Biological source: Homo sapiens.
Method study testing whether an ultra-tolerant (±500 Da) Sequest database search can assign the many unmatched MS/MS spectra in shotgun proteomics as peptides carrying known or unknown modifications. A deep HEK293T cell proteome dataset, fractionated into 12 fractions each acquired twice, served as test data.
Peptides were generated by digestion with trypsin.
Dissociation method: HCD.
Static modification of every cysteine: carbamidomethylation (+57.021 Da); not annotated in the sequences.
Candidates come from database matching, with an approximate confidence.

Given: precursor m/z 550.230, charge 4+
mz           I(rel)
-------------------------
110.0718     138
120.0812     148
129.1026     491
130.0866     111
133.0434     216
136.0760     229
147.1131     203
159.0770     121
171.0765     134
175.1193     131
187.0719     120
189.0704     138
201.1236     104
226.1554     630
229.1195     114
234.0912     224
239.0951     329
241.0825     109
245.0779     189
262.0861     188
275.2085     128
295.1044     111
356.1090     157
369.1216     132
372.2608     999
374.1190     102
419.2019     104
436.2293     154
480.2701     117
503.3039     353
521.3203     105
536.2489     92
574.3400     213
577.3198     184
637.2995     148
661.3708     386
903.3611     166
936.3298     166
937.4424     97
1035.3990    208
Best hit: CTFCHTEVEEDESAMPKK, very likely, 90%
Bonds covered: 9 of 17
Species: Homo sapiens
Order not shown by the fragments: C1-T2, F3-E7, E9-E12
Interpreted peaks:
147.1131,y1
275.2085,y2
372.2608,y3
503.3039,y4
574.3400,y5
661.3708,y6
262.0861,b2
936.3298,b7
1035.3990,b8
129.1026,y1-H2O
130.0866,y1-NH3
133.0434,a1
234.0912,a2
159.0770,int(SA)
201.1236,int(EV-CO)
226.1554,int(PK)
229.1195,int(EV)
245.0779,int(ED)
356.1090,int(EED-H2O)
374.1190,int(EED)
110.0718,immonium H
120.0812,immonium F